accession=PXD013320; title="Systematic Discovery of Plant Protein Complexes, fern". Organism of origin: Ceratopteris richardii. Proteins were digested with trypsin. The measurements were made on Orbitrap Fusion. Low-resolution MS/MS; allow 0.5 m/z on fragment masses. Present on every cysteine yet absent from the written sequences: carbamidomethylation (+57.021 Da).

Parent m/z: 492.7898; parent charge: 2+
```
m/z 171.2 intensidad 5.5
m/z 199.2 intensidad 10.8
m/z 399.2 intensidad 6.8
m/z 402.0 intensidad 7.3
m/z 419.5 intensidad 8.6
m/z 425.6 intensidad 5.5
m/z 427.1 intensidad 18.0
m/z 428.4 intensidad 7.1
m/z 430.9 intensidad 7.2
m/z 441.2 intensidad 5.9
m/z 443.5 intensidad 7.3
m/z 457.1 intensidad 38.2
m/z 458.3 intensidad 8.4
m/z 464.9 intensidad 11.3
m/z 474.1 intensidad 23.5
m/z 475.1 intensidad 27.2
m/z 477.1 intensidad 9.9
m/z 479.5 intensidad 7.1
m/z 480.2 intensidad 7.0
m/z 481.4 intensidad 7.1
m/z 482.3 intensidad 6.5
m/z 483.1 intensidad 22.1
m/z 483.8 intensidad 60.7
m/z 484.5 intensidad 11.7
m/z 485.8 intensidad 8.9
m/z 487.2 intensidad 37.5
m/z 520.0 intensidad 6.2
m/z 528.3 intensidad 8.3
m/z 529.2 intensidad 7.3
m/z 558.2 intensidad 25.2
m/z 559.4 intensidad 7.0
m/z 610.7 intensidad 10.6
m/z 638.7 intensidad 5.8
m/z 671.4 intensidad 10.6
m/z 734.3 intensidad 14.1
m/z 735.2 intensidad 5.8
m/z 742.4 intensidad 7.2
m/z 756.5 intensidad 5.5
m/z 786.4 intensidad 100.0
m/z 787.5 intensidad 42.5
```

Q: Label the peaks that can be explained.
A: 457.1 -> y(4); 558.2 -> y(5) +T; 671.4 -> y(6) +L; 786.4 -> y(7) +D; 199.2 -> b(2) +VV; 427.1 -> b(4) +DL; 528.3 -> b(5) +T; 171.2 -> a(2); 399.2 -> a(4); 483.8 -> precursor-H2O++; 559.4 -> y(5) isotope; 787.5 -> y(7) isotope

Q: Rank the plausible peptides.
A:
- VVDLTPNVK (confident)

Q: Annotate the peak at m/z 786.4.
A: The ion observed at m/z 786.4 is y(7). It represents the last 7 residues (DLTPNVK), charge 1+.

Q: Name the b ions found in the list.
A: b2, b4 and b5.

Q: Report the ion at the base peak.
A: That's y(7) at m/z 786.4, in other words the last 7 residues (DLTPNVK), charge 1+.

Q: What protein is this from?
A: Enoyl reductase (ER) domain-containing protein (KP509_33G065300, A0A8T2QRZ3), residues 249 to 257.